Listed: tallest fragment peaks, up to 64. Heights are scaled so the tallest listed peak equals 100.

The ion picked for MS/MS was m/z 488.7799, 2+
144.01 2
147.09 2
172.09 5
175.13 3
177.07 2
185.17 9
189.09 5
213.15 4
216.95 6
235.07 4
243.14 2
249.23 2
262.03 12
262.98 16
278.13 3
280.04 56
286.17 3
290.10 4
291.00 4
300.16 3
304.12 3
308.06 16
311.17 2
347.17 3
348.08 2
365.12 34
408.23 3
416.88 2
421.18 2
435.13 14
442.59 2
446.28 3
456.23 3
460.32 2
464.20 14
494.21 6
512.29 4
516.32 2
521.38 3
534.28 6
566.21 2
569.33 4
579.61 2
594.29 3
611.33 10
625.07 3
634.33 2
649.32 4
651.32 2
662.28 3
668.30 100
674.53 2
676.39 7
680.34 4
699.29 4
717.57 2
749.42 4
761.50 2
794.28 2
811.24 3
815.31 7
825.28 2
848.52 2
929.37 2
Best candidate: GAVDIIFNK 0.90
Elemental formula: C45H73N11O13 | Theoretical neutral mass: 975.5389 Da | Bond coverage: 3 of 8 | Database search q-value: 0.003 | Measured neutral mass: 975.545 Da | Order not shown by the fragments: G1-V3, D4-I5, F7-K9
Assigned peaks:
749.42	y6
569.33	b6
456.23	b5
408.23	y3

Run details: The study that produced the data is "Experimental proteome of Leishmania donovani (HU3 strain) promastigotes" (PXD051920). Sample species: Leishmania donovani. Sample conditions: strain: HU3; material: promastigote cells; time: mid-logarithmic growth phase; medium: RPMI with 10% fetal bovine serum and hemin. Proteins were cut into peptides with trypsin. Mass spectrometer used: LTQ Orbitrap Velos.